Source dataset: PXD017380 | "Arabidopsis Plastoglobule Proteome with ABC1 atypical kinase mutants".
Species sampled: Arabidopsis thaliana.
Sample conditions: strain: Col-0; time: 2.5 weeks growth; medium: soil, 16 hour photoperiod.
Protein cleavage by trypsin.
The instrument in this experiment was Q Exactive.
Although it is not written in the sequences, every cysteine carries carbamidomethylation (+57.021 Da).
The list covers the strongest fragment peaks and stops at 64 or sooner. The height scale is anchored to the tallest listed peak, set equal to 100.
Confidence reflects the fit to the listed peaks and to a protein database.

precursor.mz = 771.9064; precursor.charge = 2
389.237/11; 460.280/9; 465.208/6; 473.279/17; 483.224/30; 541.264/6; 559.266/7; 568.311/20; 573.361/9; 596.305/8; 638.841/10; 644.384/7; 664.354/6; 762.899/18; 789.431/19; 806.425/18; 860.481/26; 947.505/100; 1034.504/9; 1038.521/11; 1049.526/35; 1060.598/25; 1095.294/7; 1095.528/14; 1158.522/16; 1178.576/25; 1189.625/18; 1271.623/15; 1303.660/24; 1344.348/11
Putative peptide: (pyro)-QKNEISASELALEK (prob. 99%)
Chemical formula: C66H111N17O25 | Cleavages seen: 9 of 13 | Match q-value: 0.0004 | Protein: MAR-binding filament-like protein 1 (MFP1, Q9LW85) | Residues: 501-514 | Species: Arabidopsis thaliana | Observed mass: 1541.798 Da | Order not shown by the fragments: Q1-K2, S8-E9, L12-K14
Ions assigned: 389.237 [y3], 460.280 [y4], 573.361 [y5], 789.431 [y7], 860.481 [y8], 947.505 [y9], 1060.598 [y10], 1189.625 [y11], 1303.660 [y12], 483.224 [b4], 596.305 [b5], 465.208 [b4-18], 568.311 [a5], 762.899 [prec-18^2+]